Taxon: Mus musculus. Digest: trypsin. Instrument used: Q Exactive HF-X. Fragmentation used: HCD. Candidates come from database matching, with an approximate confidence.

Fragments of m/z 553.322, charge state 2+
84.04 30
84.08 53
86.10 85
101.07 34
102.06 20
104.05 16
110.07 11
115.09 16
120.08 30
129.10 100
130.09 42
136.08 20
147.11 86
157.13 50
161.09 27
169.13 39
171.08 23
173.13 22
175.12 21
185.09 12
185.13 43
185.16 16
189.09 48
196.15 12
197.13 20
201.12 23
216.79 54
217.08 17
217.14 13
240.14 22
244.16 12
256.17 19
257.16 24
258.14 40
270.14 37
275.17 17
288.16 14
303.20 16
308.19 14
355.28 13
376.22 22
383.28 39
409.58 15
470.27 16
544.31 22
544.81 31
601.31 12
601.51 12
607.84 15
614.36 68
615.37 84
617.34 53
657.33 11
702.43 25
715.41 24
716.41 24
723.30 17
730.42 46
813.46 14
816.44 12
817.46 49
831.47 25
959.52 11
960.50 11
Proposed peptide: RLEAFLTQK
Reliability: confident, 99%
Mods: none | Formula: C50H84N14O14 | Backbone bonds with an ion: 5 of 8 | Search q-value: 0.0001 | Neutral mass: 1104.629 Da | Order not shown by the fragments: R1-A4
Matched peaks: 147.11 is y1, 275.17 is y2, 376.22 is y3, 470.27 is b4, 617.34 is b5, 730.42 is b6, 831.47 is b7, 959.52 is b8, 129.10 is y1-H2O, 130.09 is y1-NH3, 257.16 is y2-H2O, 258.14 is y2-NH3, 813.46 is b7-H2O, 702.43 is a6, 544.31 is p-H2O^2+, 544.81 is p-NH3^2+, 84.04 is immonium E-H2O, 84.08 is immonium K-NH3, 86.10 is immonium L/I, 101.07 is immonium Q, 102.06 is immonium E, 120.08 is immonium F